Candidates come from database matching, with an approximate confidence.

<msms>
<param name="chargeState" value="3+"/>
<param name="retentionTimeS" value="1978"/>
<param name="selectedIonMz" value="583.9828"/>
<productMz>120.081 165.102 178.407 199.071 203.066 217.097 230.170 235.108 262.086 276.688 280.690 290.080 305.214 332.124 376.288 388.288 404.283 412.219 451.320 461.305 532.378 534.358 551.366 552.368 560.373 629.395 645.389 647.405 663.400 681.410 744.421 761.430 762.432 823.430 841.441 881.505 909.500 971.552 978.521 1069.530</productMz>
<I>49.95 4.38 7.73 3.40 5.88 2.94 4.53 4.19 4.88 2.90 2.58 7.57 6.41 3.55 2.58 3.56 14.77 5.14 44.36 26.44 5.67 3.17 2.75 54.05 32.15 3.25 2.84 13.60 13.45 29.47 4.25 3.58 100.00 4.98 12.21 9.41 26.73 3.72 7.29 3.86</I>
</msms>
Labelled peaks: 120.081 -> imm F | 203.066 -> internal SD | 262.086 -> internal C(+57.02)E-CO | 276.688 -> y2++ | 290.080 -> internal C(+57.02)E | 305.214 -> whole tag | 376.288 -> a1 | 404.283 -> b1 | 412.219 -> y4-H2O++ | 451.320 -> y1 | 461.305 -> b2 | 532.378 -> a3 | 534.358 -> y2-H2O | 552.368 -> y2 | 560.373 -> b3 | 629.395 -> b4-H2O | 647.405 -> b4 | 663.400 -> y3-H2O | 681.410 -> y3 | 744.421 -> b5-H2O | 762.432 -> b5 | 823.430 -> y4-H2O | 841.441 -> y4 | 881.505 -> a6 | 909.500 -> b6 | 1069.530 -> b7
ID: (+304.21)-VGVSDFC(+57.02)ETK(+304.21) 99%
PTMs: a TMTpro tag on the N-terminus, carbamidomethylation on C7 and a TMTpro tag on K10
Elemental formula: C64[13C]14H126N14[15N]4O24S
Monoisotopic mass: 1748.9264 Da
Intensity explained: 90%
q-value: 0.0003
Organism: Homo sapiens
Order taken from the database: none

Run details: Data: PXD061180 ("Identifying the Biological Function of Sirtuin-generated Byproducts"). Sample origin: Homo sapiens. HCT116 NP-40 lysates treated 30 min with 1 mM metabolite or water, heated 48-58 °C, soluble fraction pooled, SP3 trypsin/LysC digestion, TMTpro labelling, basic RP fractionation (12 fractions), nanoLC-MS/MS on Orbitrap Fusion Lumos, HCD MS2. Conditions of this sample: strain: HCT116; material: cell lysate; extract: soluble fraction after 48-58 °C heat gradient; multiplexed treatments: water control, O-acetyl-ADP-ribose, ADP-ribose, nicotinamide, NAD, AMP (1 mM each). Proteolysis: trypsin. Measured on Orbitrap Fusion Lumos (HCD).